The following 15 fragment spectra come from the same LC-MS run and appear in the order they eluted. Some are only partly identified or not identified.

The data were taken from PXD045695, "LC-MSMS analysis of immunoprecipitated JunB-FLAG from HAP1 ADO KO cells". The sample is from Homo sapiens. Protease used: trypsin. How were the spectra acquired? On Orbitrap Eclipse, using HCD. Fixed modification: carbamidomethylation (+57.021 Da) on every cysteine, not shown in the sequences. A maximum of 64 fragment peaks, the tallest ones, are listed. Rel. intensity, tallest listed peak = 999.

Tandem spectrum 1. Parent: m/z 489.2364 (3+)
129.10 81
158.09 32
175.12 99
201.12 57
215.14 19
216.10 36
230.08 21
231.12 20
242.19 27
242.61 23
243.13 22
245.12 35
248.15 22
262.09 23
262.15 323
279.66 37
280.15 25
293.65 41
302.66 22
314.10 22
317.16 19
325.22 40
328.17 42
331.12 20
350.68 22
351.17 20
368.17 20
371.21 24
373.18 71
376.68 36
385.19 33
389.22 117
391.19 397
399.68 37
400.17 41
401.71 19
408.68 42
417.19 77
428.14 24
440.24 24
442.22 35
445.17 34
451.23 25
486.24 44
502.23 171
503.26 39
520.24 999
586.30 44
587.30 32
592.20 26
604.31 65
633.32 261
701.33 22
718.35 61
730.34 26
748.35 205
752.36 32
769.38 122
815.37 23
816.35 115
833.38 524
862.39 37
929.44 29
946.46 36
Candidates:
#1 KLM[Oxidation]NTNDLEESR, probability 99%
Calculated mass: 1464.6879 Da; Intensity explained: 86%; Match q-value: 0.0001; Taxon: Homo sapiens; Residues the ladder does not order: K1-L2
Matched peaks:
175.12: y1
262.15: y2
391.19: y3
520.24: y4
633.32: y5
317.16: y5(2+)
748.35: y6
862.39: y7
242.19: b2
389.22: b3
503.26: b4
604.31: b5
302.66: b5(2+)
718.35: b6
833.38: b7
417.19: b7(2+)
946.46: b8
158.09: y1-NH3
245.12: y2-NH3
373.18: y3-H2O
502.23: y4-H2O
730.34: y6-H2O
325.22: b3-CH4SO
371.21: b3-H2O
486.24: b4-NH3
586.30: b5-H2O
293.65: b5-H2O(2+)
701.33: b6-NH3
350.68: b6-H2O(2+)
351.17: b6-NH3(2+)
769.38: b7-CH4SO
815.37: b7-H2O
816.35: b7-NH3
408.68: b7-NH3(2+)
929.44: b8-NH3
215.14: LE-CO internal
216.10: NT internal
230.08: ND internal
243.13: LE internal
262.09: M[Oxidation]N internal
331.12: TND internal
445.17: NTND internal

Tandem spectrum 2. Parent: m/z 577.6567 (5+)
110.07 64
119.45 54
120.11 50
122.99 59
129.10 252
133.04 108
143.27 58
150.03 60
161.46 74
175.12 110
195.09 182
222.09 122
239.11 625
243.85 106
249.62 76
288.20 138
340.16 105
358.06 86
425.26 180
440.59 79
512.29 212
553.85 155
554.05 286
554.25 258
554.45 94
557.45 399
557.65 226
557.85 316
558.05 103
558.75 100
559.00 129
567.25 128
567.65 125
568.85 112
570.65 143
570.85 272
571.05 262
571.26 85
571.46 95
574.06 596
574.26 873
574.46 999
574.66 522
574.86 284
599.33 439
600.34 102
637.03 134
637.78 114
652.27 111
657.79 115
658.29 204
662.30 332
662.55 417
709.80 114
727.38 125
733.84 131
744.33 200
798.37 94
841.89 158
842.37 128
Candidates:
#1 THTGEKPYQCSECGKCFSQSSHLR, probability 90%
Calculated mass: 2883.2487 Da; Intensity explained: 57%; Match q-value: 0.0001; Taxon: Homo sapiens; Residues the ladder does not order: G4-K6, P7-C10, S11-E12, C13-S18
Matched peaks:
175.12: y1
288.20: y2
425.26: y3
512.29: y4
599.33: y5
727.38: y6
733.84: y12(2+)
841.89: y14(2+)
744.33: y18(3+)
557.45: y23(5+)
239.11: b2
340.16: b3
709.80: b12(2+)
574.06: p-H2O(5+)
574.26: p-NH3(5+)
110.07: immonium H
133.04: immonium C(cam)
557.65: y23(5+) isotope
557.85: y23(5+) 2nd isotope
558.05: y23(5+) 3rd isotope
574.46: p-NH3(5+) isotope
574.66: p-NH3(5+) 2nd isotope
574.86: p-NH3(5+) 3rd isotope

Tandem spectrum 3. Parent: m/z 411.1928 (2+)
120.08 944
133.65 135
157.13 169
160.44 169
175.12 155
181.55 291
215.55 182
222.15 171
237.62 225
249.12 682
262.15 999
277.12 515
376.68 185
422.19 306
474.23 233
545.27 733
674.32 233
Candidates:
#1 FEAPDSR, probability 99%
Calculated mass: 820.3715 Da; Intensity explained: 75%; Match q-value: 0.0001; Taxon: Homo sapiens; Residues the ladder does not order: P4-D5
Matched peaks:
175.12: y1
262.15: y2
474.23: y4
237.62: y4(2+)
545.27: y5
674.32: y6
277.12: b2
249.12: a2
120.08: immonium F

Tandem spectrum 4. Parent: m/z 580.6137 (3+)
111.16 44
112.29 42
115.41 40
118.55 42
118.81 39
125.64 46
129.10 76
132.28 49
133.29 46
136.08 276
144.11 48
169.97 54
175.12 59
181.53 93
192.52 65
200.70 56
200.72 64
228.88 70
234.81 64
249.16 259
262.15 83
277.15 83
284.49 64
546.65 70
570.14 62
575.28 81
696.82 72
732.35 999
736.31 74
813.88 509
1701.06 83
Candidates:
#1 LYAQRPAGFGCQESR, probability 90%
Calculated mass: 1738.8209 Da; Intensity explained: 65%; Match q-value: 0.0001; Taxon: Homo sapiens; Residues the ladder does not order: Q4-F9, G10-E13
Matched peaks:
175.12: y1
262.15: y2
736.31: y6
696.82: y12(2+)
732.35: y13(2+)
813.88: y14(2+)
277.15: b2
249.16: a2
136.08: immonium Y

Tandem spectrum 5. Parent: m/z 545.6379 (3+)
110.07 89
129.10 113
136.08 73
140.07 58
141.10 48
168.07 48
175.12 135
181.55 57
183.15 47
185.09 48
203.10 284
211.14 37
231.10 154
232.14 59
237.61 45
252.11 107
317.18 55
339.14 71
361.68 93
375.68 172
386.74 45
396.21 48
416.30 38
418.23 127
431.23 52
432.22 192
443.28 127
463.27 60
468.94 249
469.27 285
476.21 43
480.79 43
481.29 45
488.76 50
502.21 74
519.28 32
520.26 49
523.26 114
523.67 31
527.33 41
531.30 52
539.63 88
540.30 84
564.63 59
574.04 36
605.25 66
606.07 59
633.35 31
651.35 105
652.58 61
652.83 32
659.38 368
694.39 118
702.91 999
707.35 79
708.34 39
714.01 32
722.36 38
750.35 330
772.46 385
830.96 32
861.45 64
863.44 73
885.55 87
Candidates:
#1 TEPREHLLDQLKR, probability 99%
Calculated mass: 1633.8900 Da; Intensity explained: 64%; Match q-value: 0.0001; Taxon: Homo sapiens; Residues the ladder does not order: T1-E2, P3-H6, D9-Q10, L11-K12
Matched peaks:
175.12: y1
416.30: y3
659.38: y5
772.46: y6
386.74: y6(2+)
885.55: y7
443.28: y7(2+)
702.91: y11(2+)
468.94: y11(3+)
231.10: b2
750.35: b6
375.68: b6(2+)
863.44: b7
432.22: b7(2+)
488.76: b8(2+)
527.33: y4-NH3
694.39: y11-NH3(2+)
203.10: a2
722.36: a6
539.63: p-H2O(3+)
520.26: PREH internal
110.07: immonium H
469.27: y11(3+) isotope

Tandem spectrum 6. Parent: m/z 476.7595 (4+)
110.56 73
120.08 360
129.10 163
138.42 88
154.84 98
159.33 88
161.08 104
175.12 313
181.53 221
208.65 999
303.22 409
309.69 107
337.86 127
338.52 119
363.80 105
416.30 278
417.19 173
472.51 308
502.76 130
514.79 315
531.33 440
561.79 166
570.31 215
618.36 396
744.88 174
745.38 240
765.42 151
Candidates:
#1 MERPKIQQQFSDLKR, probability 99%
Calculated mass: 1903.0098 Da; Intensity explained: 75%; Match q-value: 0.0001; Taxon: Homo sapiens; Residues the ladder does not order: M1-R3, P4-Q8
Matched peaks:
175.12: y1
303.22: y2
416.30: y3
208.65: y3(2+)
531.33: y4
618.36: y5
309.69: y5(2+)
765.42: y6
417.19: b3
337.86: b8(3+)
570.31: b9(2+)
744.88: b12(2+)
502.76: y8-NH3(2+)
561.79: b9-NH3(2+)
472.51: p-NH3(4+)
120.08: immonium F

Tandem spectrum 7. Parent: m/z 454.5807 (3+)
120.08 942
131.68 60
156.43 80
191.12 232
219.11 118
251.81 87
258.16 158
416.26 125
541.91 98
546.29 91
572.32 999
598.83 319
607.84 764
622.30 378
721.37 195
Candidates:
#1 FATNLRNEIQR, probability 90%
Calculated mass: 1360.7211 Da; Intensity explained: 75%; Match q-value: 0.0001; Taxon: Homo sapiens; Residues the ladder does not order: T3-E8, I9-R11
Matched peaks:
416.26: y3
572.32: y9(2+)
607.84: y10(2+)
219.11: b2
598.83: y10-H2O(2+)
191.12: a2
120.08: immonium F

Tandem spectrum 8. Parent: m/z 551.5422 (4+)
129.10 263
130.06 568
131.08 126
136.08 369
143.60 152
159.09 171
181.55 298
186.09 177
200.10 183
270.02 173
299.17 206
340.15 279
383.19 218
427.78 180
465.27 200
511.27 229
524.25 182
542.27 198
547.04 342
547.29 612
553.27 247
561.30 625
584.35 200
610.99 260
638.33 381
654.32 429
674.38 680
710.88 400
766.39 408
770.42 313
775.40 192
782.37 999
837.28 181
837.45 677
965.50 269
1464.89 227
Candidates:
#1 QDLANLQKQQAQYLEEKR, probability 90%
Calculated mass: 2202.1393 Da; Intensity explained: 53%; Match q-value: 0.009; Taxon: Homo sapiens; Residues the ladder does not order: Q1-Q7, K8-A11, E15-R18
Matched peaks:
561.30: y4
674.38: y5
837.45: y6
965.50: y7
710.88: y11(2+)
143.60: y2-NH3(2+)
638.33: y10-NH3(2+)
766.39: y12-NH3(2+)
340.15: b3-NH3
524.25: b5-H2O
511.27: b9-H2O(2+)
547.04: p-H2O(4+)
547.29: p-NH3(4+)
186.09: AN internal
200.10: QA internal
299.17: LAN internal
136.08: immonium Y

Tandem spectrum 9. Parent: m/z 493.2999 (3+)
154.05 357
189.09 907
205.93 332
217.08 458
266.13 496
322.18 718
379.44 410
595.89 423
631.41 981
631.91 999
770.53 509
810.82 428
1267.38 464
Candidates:
#1 SEAGHLLLQKLLR, probability 90%
Calculated mass: 1476.8776 Da; Intensity explained: 64%; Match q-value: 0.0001; Taxon: Homo sapiens; Residues the ladder does not order: S1-E2, G4-L7, L8-R13
Matched peaks:
770.53: y6
595.89: y10(2+)
631.41: y11(2+)
217.08: b2
189.09: a2
266.13: AGH internal
631.91: y11(2+) isotope

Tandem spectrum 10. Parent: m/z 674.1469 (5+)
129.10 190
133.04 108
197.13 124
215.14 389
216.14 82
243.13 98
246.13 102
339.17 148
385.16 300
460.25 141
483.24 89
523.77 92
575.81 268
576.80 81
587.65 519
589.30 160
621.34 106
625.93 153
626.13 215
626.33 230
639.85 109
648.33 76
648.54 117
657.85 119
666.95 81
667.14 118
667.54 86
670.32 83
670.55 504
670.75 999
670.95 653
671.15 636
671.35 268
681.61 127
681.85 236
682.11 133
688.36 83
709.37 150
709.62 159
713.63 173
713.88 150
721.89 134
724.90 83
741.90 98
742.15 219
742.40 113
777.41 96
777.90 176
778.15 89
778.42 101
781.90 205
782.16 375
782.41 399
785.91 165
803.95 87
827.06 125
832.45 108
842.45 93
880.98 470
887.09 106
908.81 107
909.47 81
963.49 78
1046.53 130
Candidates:
#1 EICLQSQSKDKSTTPGGTGIKPFLERFGER, probability 90%
Calculated mass: 3365.7038 Da; Intensity explained: 46%; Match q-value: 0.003; Taxon: Homo sapiens; Residues the ladder does not order: E1-I2, C3-T13, G17-T18, G19-I20, P22-R30
Matched peaks:
575.81: y9(2+)
639.85: y10(2+)
724.90: y12(2+)
803.95: y14(2+)
832.45: y15(2+)
880.98: y16(2+)
587.65: y16(3+)
621.34: y17(3+)
243.13: b2
385.16: b3-H2O
215.14: a2
670.55: p-H2O(5+)
670.75: p-NH3(5+)
133.04: immonium C(cam)
670.95: p-NH3(5+) isotope
671.15: p-NH3(5+) 2nd isotope
671.35: p-NH3(5+) 3rd isotope

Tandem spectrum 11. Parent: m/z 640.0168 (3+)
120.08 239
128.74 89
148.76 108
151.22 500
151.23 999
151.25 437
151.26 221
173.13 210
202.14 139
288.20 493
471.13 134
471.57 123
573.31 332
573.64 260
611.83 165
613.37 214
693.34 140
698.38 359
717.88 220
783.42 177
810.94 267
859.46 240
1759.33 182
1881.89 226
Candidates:
#1 SLPGPAPCLKHFPLDLR, probability 90%
Calculated mass: 1917.0295 Da; Intensity explained: 36%; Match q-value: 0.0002; Taxon: Homo sapiens; Residues the ladder does not order: S1-L2, G4-A6, P7-F12, P13-D15, L16-R17
Matched peaks:
288.20: y2
613.37: y5
698.38: y11(2+)
810.94: y14(2+)
859.46: y15(2+)
573.31: y15(3+)
173.13: a2
120.08: immonium F

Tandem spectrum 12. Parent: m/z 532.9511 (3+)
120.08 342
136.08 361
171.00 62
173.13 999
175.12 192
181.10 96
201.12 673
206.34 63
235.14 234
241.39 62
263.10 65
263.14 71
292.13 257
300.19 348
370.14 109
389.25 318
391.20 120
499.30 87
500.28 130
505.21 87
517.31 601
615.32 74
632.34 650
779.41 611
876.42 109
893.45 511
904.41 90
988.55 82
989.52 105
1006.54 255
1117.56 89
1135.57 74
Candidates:
#1 SLVYQLNFDQTLR, probability 99%
Calculated mass: 1595.8308 Da; Intensity explained: 89%; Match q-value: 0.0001; Taxon: Homo sapiens; Residues the ladder does not order: S1-L2, Y4-Q5, T11-L12
Matched peaks:
175.12: y1
389.25: y3
517.31: y4
632.34: y5
779.41: y6
893.45: y7
1006.54: y8
201.12: b2
300.19: b3
499.30: y4-H2O
615.32: y5-NH3
876.42: y7-NH3
1117.56: y9-NH3
173.13: a2
235.14: VY-CO internal
263.10: FD internal
263.14: VY internal
292.13: YQ internal
391.20: VYQ internal
505.21: NFDQ internal
120.08: immonium F
136.08: immonium Y

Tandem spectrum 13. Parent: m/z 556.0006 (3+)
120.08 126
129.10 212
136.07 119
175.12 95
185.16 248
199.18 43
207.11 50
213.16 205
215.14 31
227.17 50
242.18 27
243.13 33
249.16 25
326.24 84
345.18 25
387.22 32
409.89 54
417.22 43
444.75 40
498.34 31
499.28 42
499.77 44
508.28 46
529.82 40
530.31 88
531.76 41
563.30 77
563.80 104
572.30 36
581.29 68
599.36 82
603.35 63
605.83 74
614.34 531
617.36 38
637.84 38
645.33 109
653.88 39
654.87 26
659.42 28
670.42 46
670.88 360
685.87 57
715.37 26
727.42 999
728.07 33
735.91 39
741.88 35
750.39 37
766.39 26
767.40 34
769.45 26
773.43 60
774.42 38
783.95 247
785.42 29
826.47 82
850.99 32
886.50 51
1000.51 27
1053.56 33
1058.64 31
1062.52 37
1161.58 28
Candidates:
#1 VLLLPLERDSELLR, probability 99%
Calculated mass: 1664.9825 Da; Intensity explained: 53%; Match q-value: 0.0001; Taxon: Homo sapiens; Residues the ladder does not order: V1-L2, P5-E7, R8-D9, S10-L13
Matched peaks:
175.12: y1
617.36: y5
444.75: y7(2+)
614.34: y10(2+)
670.88: y11(2+)
727.42: y12(2+)
213.16: b2
326.24: b3
599.36: y5-H2O
1000.51: y8-NH3
605.83: y10-NH3(2+)
185.16: a2
199.18: LL-CO internal
215.14: LE-CO internal
227.17: LL internal
243.13: LE internal

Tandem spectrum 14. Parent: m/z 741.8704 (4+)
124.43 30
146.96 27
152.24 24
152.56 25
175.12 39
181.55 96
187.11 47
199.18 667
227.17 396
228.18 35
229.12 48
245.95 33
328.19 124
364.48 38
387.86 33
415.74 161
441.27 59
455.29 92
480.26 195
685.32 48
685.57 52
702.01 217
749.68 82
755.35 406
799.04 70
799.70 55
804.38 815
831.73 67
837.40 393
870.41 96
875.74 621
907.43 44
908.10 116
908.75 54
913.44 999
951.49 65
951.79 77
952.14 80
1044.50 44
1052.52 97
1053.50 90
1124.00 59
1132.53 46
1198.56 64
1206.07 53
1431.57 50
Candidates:
#1 LILDVFCGSQMHFVRSDELREAWR, probability 90%
Calculated mass: 2963.4535 Da; Intensity explained: 79%; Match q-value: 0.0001; Taxon: Homo sapiens; Residues the ladder does not order: G8-R15, S16-D17, L19-W23
Matched peaks:
175.12: y1
415.74: y6(2+)
480.26: y7(2+)
387.86: y9(3+)
1052.52: y17(2+)
702.01: y17(3+)
1132.53: y18(2+)
755.35: y18(3+)
1206.07: y19(2+)
804.38: y19(3+)
837.40: y20(3+)
875.74: y21(3+)
913.44: y22(3+)
227.17: b2
455.29: b4
1124.00: y18-NH3(2+)
199.18: a2
229.12: LD internal
328.19: LDV internal
441.27: ILDV internal

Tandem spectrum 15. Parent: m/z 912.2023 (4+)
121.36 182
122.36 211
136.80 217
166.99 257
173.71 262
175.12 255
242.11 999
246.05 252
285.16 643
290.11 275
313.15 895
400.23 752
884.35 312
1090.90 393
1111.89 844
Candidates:
#1 SPGAPGPLTLKEVEELEQLTQQLM[Oxidation]QDMEHPQR, probability 30%
#2 SPGAPGPLTLKEVEELEQLTQQLMQDM[Oxidation]EHPQR, probability 25%
Localization is not certain.
Matched peaks (first sequence):
175.12: y1
400.23: y3
1111.89: y28(3+)
242.11: b3
313.15: b4
285.16: a4